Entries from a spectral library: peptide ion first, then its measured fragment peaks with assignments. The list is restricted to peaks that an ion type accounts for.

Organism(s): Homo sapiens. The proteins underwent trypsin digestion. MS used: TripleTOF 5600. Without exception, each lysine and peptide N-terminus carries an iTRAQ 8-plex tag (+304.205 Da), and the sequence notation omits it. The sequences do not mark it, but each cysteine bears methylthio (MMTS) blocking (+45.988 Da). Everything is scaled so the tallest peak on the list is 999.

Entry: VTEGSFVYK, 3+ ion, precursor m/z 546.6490
136.076	592	imm Y
231.099	33	internal TE
305.211	202	whole tag
376.284	97	a1
404.279	612	b1
451.316	728	y1
487.319	150	b2-H2O
505.328	133	b2
614.380	999	y2
616.355	34	b3-H2O
634.373	145	b3
673.377	33	b4-H2O
691.394	162	b4
713.445	174	y3
750.429	67	a5
760.409	587	b5-H2O
778.424	424	b5
907.482	153	b6-H2O
925.501	289	b6
1024.563	62	b7
Confidence: confident, 99%

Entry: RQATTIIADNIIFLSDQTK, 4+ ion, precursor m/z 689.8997
244.093	159	internal DQ
340.715	80	y3++
431.763	132	b5++
451.315	999	y1
552.362	388	y2
580.348	212	b8++
637.867	399	b9++
694.896	743	b10++
795.445	212	y4
807.966	159	b12++
882.482	274	y5
947.583	116	a6
975.588	477	b6
995.560	159	y6
1124.607	53	y7-H2O
1142.643	53	y7
1159.708	80	b8
1274.751	80	b9
1501.845	344	b11
Confidence: confident, 99%

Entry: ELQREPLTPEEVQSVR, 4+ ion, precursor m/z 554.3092
158.093	272	y1-NH3
175.119	999	y1
361.226	421	y3
434.256	557	b1
472.253	456	y8++
480.769	210	b5++
489.280	872	y4
547.346	242	b2
585.841	451	b7++
627.373	240	b8-H2O++
627.858	210	b8-NH3++
717.386	399	y6
1057.610	242	b6
1271.724	390	b8
Confidence: confident, 99%

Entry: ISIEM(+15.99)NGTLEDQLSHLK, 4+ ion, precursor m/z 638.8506
102.056	100	imm E
110.073	191	imm H
243.136	147	internal IE
244.092	108	internal DQ
305.212	318	whole tag
355.126	97	internal EDQ-H2O
373.137	84	internal EDQ
390.302	178	a1
418.297	999	b1
451.318	657	y1
487.318	747	b2-H2O
505.329	824	b2
564.401	330	y2
590.416	115	a3
600.404	306	b3-H2O
618.417	372	b3
701.456	149	y3
747.455	402	b4
788.495	173	y4
894.476	84	b5
1144.657	86	y7
1386.798	100	y9
Confidence: confident, 99%